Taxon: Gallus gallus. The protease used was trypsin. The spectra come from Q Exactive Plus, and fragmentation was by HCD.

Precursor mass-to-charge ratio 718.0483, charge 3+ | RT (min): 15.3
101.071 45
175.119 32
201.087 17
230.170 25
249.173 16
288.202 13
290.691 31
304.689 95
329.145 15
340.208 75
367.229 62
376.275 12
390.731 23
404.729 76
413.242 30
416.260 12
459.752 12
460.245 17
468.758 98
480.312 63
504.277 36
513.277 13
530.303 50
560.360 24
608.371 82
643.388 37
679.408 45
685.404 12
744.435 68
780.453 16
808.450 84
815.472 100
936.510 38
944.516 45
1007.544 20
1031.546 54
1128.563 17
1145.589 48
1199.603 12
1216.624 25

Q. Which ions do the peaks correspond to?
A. 175.119 (y1 +R); 288.202 (y2 +L); 416.260 (y3 +Q); 530.303 (y4 +N); 643.388 (y5 +I); 744.435 (y6 +T); 815.472 (y7 +A); 944.516 (y8 +E); 1031.546 (y9 +S); 1145.589 (y10 +N); 1216.624 (y11 +A); 367.229 (b1 +[+229.1629]-H); 480.312 (b2 +L); 608.371 (b3 +Q); 304.689 (b3^2+); 679.408 (b4 +A); 340.208 (b4^2+); 808.450 (b5 +E); 404.729 (b5^2+); 936.510 (b6 +Q); 468.758 (b6^2+); 1007.544 (b7 +A); 504.277 (b7^2+); 513.277 (y4-NH3); 1128.563 (y10-NH3); 1199.603 (y11-NH3); 459.752 (b6-H2O^2+); 460.245 (b6-NH3^2+); 780.453 (a5); 201.087 (internal-AE); 329.145 (internal-QAE); 101.071 (imm. Q); 230.170 (whole tag)

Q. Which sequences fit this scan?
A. [+229.1629]-HLQAEQANSEATINQLR
Certainty: 0.99

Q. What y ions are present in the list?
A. y1, y2, y3, y4, y5, y6, y7, y8, y9, y10 and y11.

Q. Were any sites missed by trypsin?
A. There are none.

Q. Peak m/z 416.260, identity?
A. The ion observed at m/z 416.260 is y3. It represents the last 3 residues (QLR), charge 1+.